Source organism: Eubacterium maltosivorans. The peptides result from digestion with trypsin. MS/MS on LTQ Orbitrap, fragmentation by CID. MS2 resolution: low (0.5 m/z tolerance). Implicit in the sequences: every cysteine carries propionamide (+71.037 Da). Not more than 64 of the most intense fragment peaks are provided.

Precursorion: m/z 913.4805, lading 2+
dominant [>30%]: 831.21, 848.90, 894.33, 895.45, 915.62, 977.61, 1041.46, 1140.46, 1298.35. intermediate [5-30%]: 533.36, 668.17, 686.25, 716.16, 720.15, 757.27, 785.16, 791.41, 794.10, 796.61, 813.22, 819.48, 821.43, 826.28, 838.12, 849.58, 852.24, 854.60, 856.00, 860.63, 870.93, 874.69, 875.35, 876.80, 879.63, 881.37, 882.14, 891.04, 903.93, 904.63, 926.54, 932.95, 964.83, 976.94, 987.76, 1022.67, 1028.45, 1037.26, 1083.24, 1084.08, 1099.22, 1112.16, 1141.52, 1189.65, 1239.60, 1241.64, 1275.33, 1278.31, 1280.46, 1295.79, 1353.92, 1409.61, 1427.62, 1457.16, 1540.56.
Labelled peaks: y5 at 533.36; b7-H2O at 668.17; b7 at 686.25; b8-H2O at 831.21; y16(2+) at 848.90; precursor-H2O(2+) at 904.63; y9 at 977.61; y10 at 1140.46; y10 isotope at 1141.52; y11 at 1241.64; y12 at 1298.35; y13-H2O at 1409.61; y13 at 1427.62; y14 at 1540.56
Proposed peptides:
1. EGVIEGTYPSIFTVSVK [very strong]
PTMs: none; Theoretical neutral mass: 1824.9509 Da; Precursor error: -2.5 ppm; Bond coverage: 8 of 16; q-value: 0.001; Taxon: Eubacterium maltosivorans; Neutral mass: 1824.946 Da; Order not shown by the fragments: G2-V3, P9-F12, T13-K17